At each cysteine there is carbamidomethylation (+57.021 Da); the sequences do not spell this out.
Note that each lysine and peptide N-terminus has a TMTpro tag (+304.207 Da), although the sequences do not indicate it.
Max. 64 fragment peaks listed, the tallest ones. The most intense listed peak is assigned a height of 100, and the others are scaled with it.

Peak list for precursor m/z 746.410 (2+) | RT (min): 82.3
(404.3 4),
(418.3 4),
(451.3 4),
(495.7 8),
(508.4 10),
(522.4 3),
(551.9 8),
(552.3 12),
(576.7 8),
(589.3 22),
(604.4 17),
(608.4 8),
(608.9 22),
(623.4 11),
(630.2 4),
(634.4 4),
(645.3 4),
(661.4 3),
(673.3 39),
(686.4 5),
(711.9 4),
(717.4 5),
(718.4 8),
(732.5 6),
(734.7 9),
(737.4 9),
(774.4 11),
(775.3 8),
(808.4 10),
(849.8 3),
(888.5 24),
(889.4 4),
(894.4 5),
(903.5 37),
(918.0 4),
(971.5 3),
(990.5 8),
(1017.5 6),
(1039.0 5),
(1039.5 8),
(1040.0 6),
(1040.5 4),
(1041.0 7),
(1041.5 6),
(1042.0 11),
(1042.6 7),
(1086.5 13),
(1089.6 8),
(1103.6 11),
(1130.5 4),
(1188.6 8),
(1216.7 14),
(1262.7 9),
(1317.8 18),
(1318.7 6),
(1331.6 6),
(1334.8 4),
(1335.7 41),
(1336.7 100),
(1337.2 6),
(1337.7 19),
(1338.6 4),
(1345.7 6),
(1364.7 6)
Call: GLEGLEWVER 0.99
Modifications: only the fixed ones
Elemental formula: C61[13C]7H107N15[15N]2O20
Protein: Uncharacterized protein (KY5_6409c, A0A291QIS1)
Position in protein: 161-170
Taxon: Streptomyces formicae
Measured neutral mass: 1490.805 Da
Residues the ladder does not order: none
Labelled peaks: {"589.3": "y4", "718.4": "y5", "888.5": "y7", "1017.5": "y8", "1130.5": "y9", "604.4": "b3", "661.4": "b4", "774.4": "b5", "903.5": "b6", "1089.6": "b7", "1188.6": "b8", "1317.8": "b9", "737.4": "p-18(2+)", "889.4": "y7 13C", "1318.7": "b9 13C"}

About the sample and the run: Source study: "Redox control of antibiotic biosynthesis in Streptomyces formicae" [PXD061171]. Species of origin: Streptomyces formicae. Recorded for this sample: material: whole-cell biomass; medium: SFM agar; time: 5 days growth. Protein cleavage by trypsin. Which instrument and fragmentation? Orbitrap Eclipse and CID. Fragment tolerance: 0.5 m/z.